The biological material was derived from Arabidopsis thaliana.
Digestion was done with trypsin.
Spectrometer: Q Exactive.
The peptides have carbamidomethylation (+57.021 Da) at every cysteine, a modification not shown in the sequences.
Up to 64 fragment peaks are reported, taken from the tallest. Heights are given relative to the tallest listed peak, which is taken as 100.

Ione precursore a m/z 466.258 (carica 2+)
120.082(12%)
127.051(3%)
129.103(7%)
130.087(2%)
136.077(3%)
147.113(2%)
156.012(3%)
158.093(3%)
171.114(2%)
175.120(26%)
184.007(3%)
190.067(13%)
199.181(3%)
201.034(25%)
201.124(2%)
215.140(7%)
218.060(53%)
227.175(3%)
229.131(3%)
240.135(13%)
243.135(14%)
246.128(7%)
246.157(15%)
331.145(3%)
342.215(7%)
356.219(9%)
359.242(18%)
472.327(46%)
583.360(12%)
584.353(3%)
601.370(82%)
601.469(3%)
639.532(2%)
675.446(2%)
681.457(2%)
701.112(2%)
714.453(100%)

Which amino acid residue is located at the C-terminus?
Arginine (R).

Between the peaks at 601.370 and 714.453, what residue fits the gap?
It works out to 113.083, which fits leucine or isoleucine (L/I) (residue mass 113.084).

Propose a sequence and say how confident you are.
1. GCLELLAR (confident)

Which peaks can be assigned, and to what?
y1-NH3 158.093
y1 175.120
a2 190.067
int(LL-CO) 199.181
int(LE-CO) 215.140
b2 218.060
int(LL) 227.175
y2-NH3 229.131
int(LE) 243.135
y2 246.157
b3 331.145
y3-NH3 342.215
int(LEL) 356.219
y3 359.242
y4 472.327
y5-H2O 583.360
y5 601.370
y6 714.453